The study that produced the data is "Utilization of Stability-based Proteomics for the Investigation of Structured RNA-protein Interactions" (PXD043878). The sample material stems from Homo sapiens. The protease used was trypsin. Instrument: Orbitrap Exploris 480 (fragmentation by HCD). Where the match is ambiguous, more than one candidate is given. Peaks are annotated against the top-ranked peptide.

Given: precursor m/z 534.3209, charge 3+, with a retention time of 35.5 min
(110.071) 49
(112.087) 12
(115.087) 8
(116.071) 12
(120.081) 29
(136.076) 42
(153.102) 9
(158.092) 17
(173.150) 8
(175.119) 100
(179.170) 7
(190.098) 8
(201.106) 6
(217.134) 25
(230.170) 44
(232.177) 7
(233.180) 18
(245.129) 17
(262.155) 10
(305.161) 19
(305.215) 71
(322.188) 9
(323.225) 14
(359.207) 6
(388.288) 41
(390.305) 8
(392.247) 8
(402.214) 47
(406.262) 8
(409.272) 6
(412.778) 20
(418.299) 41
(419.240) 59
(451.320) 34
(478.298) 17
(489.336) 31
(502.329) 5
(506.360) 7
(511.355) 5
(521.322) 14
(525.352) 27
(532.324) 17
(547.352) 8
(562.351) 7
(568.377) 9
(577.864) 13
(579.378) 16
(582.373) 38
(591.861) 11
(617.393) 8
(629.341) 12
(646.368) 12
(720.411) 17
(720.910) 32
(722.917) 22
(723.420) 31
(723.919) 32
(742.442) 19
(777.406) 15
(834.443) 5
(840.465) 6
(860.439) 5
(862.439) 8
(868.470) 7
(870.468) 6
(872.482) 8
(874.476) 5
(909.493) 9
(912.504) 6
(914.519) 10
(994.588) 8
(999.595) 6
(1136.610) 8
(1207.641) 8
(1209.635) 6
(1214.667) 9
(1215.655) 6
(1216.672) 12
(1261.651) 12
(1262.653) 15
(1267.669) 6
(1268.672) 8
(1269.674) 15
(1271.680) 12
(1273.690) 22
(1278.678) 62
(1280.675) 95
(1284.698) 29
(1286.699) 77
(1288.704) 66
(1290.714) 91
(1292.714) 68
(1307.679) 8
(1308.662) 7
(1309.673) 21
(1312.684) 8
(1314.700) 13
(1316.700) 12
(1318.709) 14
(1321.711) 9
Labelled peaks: 175.119 -> y(1) +R | 322.188 -> y(2) +F | 419.240 -> y(3) +P | 532.324 -> y(4) +I | 646.368 -> y(5) +N | 777.406 -> y(6) +M | 392.247 -> b(1) +[TMTpro]-S | 412.778 -> b(2)²⁺ +K[TMTpro] | 478.298 -> b(3)²⁺ +M | 591.861 -> b(5)²⁺ +NI | 158.092 -> y(1)-NH3 | 305.161 -> y(2)-NH3 | 402.214 -> y(3)-NH3 | 629.341 -> y(5)-NH3 | 112.087 -> Imm-R-NH3 | 120.081 -> Imm-F | 305.215 -> cleaved tag
Putative peptide: [TMTpro]-SK[TMTpro]MNIPFR
Confidence: 99%
Mods: a TMTpro tag on the N-terminus and a TMTpro tag on K2 | Formula: C60[13C]14H123N15[15N]4O17S | Theoretical neutral mass: 1599.9416 Da | Backbone bonds with an ion: 7 of 7 | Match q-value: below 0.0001 | Protein: Phosphoserine aminotransferase (PSAT1, Q9Y617) | Position in protein: 299-306 | Protein's organism: Homo sapiens | Residues whose order the peaks leave open: none